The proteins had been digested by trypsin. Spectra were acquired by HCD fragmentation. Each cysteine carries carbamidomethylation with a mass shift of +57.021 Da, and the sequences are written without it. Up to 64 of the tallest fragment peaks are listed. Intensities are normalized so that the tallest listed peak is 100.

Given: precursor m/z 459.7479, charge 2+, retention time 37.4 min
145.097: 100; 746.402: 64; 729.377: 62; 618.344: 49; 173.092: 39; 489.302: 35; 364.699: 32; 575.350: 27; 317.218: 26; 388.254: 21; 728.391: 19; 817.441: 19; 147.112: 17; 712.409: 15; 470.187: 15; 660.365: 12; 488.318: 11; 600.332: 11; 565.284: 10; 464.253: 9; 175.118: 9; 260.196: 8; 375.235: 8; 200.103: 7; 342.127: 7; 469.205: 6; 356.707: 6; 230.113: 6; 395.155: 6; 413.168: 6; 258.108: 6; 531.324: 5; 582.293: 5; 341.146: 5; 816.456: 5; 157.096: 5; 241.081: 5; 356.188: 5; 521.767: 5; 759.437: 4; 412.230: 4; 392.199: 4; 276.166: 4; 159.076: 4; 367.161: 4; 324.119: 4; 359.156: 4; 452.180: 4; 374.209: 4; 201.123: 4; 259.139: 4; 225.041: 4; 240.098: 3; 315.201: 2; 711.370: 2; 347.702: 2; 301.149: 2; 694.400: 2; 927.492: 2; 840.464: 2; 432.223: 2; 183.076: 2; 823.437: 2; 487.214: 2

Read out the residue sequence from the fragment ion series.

From precursor m/z 459.7479 and charge 2+, the neutral mass comes to 917.481 Da.

y ions in order from the C-terminus, measured from water plus a proton (19.018):
y1 147.112: +128.094 = K
y2 260.196: +113.084 = L/I
y3 317.218: +57.022 = G
y4 388.254: +71.036 = A
y5 489.302: +101.048 = T
y6 618.344: +129.042 = E
y7 746.402: +128.058 = Q
y8 817.441: +71.039 = A
From the final y ion to the whole peptide (MH+): 101.05 = T

b series, N-terminal end first, starting from the mass of a proton (1.007):
b2 173.092: +172.085 = a gap that could be A + T
b3 301.149: +128.057 = Q

This spectrum was matched to TAQETAGLK, which has a computed mass of 917.482 Da. The ladders do not distinguish L from I.

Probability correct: 99%
Ion assignments:
145.097 → a(2)+
147.112 → y(1)+
173.092 → b(2)+
200.103 → int. AQ
230.113 → int. TAG
240.098 → int. QE-H2O
258.108 → int. QE
260.196 → y(2)+
301.149 → b(3)+
317.218 → y(3)+
341.146 → int. QET-H2O
359.156 → int. QET
364.699 → y(7)-H2O++
388.254 → y(4)+
413.168 → b(4)-NH3+
489.302 → y(5)+
600.332 → y(6)-H2O+
618.344 → y(6)+
728.391 → y(7)-H2O+
729.377 → y(7)-NH3+
746.402 → y(7)+
817.441 → y(8)+